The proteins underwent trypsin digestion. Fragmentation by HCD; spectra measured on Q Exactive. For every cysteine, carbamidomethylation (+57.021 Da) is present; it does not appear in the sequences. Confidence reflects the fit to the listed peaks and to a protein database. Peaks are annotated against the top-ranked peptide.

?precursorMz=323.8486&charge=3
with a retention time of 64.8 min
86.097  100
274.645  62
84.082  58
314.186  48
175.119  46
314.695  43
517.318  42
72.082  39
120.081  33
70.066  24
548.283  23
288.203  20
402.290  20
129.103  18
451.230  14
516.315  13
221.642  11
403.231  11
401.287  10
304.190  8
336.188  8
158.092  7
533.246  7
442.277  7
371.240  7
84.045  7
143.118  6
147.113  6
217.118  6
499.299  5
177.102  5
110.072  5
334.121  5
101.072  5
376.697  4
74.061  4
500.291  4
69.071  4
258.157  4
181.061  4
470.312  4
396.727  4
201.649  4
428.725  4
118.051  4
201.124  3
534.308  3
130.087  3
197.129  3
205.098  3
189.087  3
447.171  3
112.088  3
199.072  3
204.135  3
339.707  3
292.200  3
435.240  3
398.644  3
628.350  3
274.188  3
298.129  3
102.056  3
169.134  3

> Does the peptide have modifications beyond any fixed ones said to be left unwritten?
Yes. Present: oxidation on M7.

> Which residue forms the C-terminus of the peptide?
Arginine, written R.

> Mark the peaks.
72.082 immonium V | 86.097 immonium L/I | 110.072 immonium H | 112.088 immonium R-NH3 | 158.092 y1-NH3 | 175.119 y1 | 258.157 y2-CH4SO | 304.190 y5-CH4SO 2+ | 336.188 y5 2+ | 371.240 y3-CH4SO | 396.727 y7-CH4SO 2+ | 428.725 y7 2+ | 435.240 y3 | 470.312 y4-CH4SO | 534.308 y4

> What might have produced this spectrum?
INAHVLM[+15.9949]R 95%

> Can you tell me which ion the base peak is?
m/z 86.097 is labelled immonium L/I, which refers to the immonium ion of leucine or isoleucine.